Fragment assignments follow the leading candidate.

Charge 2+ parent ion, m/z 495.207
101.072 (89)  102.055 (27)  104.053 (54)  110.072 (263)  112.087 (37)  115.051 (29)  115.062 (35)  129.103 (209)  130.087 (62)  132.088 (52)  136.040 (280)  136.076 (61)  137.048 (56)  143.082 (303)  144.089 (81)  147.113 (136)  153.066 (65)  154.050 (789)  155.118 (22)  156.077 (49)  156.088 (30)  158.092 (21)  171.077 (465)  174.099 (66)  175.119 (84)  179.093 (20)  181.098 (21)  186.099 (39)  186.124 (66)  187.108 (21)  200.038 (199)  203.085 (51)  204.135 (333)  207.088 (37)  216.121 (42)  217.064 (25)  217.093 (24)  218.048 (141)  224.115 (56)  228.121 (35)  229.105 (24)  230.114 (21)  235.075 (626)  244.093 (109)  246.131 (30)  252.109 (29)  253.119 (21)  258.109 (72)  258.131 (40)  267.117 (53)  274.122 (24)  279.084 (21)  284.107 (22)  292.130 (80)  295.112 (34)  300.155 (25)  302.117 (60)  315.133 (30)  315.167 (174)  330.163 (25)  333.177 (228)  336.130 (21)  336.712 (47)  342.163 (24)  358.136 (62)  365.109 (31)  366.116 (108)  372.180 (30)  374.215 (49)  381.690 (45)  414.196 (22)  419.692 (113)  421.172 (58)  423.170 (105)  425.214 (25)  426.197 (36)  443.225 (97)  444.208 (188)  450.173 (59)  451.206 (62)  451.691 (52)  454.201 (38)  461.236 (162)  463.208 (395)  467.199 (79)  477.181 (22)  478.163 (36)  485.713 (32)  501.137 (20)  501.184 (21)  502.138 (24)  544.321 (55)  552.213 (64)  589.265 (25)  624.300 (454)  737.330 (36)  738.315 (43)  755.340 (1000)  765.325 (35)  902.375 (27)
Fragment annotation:
y1: 147.113
y2: 204.135
y3: 333.177
y4: 461.236
y5: 624.300
y6: 755.340
y7: 902.375
y7^2: 451.691
b2: 235.075
b3: 366.116
y1-18: 129.103
y1-17: 130.087
y2-18: 186.124
y2-17: 187.108
y3-18: 315.167
y4-18: 443.225
y4-17: 444.208
y6-18: 737.330
y6-17: 738.315
y7-64^2: 419.692
b2-64: 171.077
b2-18: 217.064
b3-64: 302.117
prec-64^2: 463.208
int. QEG: 315.133
int. YQE: 421.172
int. MYQ: 423.170
int. MYQE: 552.213
imm Q: 101.072
imm E: 102.055
imm M: 104.053
imm Y: 136.076
Assignment: SM(+15.99)MYQEGK
Reliability: 99%
Modifications: oxidation on M2
Formula: C40H64N10O15S2
Source protein: Antithrombin-III (SERPINC1, P01008)
Taxon: Homo sapiens
Residues whose order the peaks leave open: none

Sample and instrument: Sample from Homo sapiens. Sample conditions: material: blood plasma. The spectra were recorded with HCD fragmentation.